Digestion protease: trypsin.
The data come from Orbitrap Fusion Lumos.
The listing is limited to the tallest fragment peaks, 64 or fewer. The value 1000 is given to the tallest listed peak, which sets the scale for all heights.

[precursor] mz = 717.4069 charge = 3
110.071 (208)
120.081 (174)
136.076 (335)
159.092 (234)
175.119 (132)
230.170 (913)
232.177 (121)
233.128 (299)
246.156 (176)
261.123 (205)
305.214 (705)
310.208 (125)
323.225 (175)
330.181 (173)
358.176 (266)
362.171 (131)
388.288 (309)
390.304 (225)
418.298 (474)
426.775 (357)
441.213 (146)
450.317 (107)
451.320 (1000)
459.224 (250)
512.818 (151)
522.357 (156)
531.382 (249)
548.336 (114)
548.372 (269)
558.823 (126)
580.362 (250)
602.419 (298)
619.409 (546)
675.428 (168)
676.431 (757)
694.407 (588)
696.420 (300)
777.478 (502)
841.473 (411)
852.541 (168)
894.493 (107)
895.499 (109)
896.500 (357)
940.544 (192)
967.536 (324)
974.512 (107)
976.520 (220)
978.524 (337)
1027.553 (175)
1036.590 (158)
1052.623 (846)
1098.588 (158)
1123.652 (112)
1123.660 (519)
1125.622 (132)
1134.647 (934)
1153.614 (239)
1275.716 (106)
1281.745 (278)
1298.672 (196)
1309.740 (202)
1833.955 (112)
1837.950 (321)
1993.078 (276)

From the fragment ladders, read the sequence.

The neutral mass calculated from the precursor m/z 717.4069 and charge 3+ is 2149.199 Da.

Stepping through the y ions from the C-terminus, beginning from water plus a proton (19.018):
y1 451.320: +432.302 = K(+304.21)
y2 580.362: +129.042 = E
y3 694.407: +114.045 = N
y4 841.473: +147.066 = F
y5 1027.553: +186.080 = W
y6 1098.588: +71.035 = A
y8 1298.672: +200.084 = a mass that would fit A + E
MH+ - last y ion: 851.53 = a mass that would fit D + K(+304.21), after taking off the terminal +304.21

Reading the b ions from the N-terminus, with a proton (1.007) as the start:
b2 852.541: +851.534 = a mass that would fit D + K(+304.21), after taking off the terminal +304.21
b4 1052.623: +200.082 = a mass that would fit A + E
b5 1123.660: +71.037 = A
b6 1309.740: +186.080 = W

The steps fix {851.534}{200.082}AWFNEK(tmtpro), where a mass stands for residues that they leave open.

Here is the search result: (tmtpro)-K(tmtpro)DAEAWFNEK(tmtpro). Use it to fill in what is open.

The gap of 851.534 is (tmtpro)-K(tmtpro)D, calculated 851.536.
The gap of 200.082 is AE, calculated 200.080.
The peptide's calculated mass is 2149.199 Da.

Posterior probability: 0.99
Peaks accounted for:
imm(F): 120.08
imm(W): 159.09
tag ion: 305.21
b2++: 426.78
y1+: 451.32
y2+: 580.36
y3+: 694.41
y4+: 841.47
b2+: 852.54
y5+: 1027.55
b4+: 1052.62
y6+: 1098.59
b5+: 1123.66
a6+: 1281.75
y8+: 1298.67
b6+: 1309.74